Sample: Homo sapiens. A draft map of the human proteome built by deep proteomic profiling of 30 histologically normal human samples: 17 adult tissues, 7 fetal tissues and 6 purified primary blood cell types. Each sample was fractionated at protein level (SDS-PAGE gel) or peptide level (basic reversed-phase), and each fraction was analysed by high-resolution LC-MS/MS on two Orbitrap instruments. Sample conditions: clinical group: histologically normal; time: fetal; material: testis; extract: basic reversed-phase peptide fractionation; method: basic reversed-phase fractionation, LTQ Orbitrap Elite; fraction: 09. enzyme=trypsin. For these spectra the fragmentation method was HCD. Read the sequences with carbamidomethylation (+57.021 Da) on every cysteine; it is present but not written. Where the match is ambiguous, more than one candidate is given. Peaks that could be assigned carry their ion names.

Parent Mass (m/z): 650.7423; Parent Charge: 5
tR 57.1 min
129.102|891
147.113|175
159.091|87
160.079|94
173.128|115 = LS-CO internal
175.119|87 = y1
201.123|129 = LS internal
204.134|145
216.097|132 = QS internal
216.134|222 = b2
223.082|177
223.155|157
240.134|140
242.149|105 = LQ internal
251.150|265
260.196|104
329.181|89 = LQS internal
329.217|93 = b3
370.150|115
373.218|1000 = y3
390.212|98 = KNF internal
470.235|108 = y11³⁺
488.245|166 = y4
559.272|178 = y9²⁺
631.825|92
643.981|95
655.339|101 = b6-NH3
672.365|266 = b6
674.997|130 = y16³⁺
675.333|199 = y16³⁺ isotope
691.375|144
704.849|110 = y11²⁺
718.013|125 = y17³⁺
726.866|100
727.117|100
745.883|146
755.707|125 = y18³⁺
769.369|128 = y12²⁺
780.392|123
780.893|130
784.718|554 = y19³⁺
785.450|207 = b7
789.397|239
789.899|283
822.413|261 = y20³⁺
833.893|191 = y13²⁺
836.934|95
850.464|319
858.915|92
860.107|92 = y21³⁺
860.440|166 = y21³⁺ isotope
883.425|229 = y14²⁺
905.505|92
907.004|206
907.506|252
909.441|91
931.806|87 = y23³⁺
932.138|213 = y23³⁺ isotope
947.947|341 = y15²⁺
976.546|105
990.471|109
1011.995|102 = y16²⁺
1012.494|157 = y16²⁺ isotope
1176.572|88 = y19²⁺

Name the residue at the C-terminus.
It is arginine (R).

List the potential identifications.
SKLQSQLLSLEKEVEEYKNFRPDDPTR, probability 99%

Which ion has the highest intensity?
For m/z 373.218, the assignment is y3: the last 3 residues (PTR), charge 1+.

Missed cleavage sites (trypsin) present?
missed=3; after K2, K12 and K18.

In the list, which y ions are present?
y1, y3, y4, y9, y11, y12, y13, y14, y15, y16, y17, y18, y19, y20, y21 and y23.

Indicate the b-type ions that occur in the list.
b2, b3, b6 and b7.